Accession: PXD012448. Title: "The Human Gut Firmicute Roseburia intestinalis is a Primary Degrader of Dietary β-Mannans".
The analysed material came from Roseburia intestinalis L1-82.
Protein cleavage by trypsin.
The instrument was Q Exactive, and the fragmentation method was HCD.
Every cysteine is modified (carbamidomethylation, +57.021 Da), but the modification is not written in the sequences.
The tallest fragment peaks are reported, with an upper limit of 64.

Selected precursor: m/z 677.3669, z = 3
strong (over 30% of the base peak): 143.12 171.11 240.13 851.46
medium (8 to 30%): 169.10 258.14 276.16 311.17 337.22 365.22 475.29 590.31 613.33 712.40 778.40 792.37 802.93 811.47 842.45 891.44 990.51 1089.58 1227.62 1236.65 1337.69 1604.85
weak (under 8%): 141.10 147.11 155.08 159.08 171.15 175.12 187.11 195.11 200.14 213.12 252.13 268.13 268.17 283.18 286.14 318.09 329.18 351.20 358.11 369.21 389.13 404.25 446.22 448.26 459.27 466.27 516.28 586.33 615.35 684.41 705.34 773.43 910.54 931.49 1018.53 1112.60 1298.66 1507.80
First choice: AVSAPPGLTFVVVSDDAKEK
Match probability: 99%
Other candidates: none found
Modifications: none
Calculated mass: 2029.0732 Da
Error: +2.8 ppm
Backbone bonds with an ion: 17 of 19
Precursor neutral mass: 2029.079 Da
Residues the ladder does not order: A1-V2, G7-L8
Marked peaks:
int. AP-CO: 141.10
a2: 143.12
y1: 147.11
int. PG: 155.08
int. SA: 159.08
int. AP: 169.10
b2: 171.11
int. VS: 187.11
int. PP: 195.11
int. AK: 200.14
b3-H2O: 240.13
int. PPG: 252.13
b3: 258.14
int. PGL: 268.17
y2: 276.16
b4-H2O: 311.17
int. SDD: 318.09
b4: 329.18
int. PPGL: 365.22
int. PGLT: 369.21
int. SDDA: 389.13
y3: 404.25
y8++: 446.22
int. PPGLT: 466.27
y4: 475.29
int. PGLTF: 516.28
y5: 590.31
int. PPGLTF: 613.33
int. PGLTFV: 615.35
y6: 705.34
y7: 792.37
y15++: 802.93
y16-H2O++: 842.45
y16++: 851.46
y8: 891.44
y9: 990.51
y10: 1089.58
y11: 1236.65
y12: 1337.69
y14: 1507.80
y15: 1604.85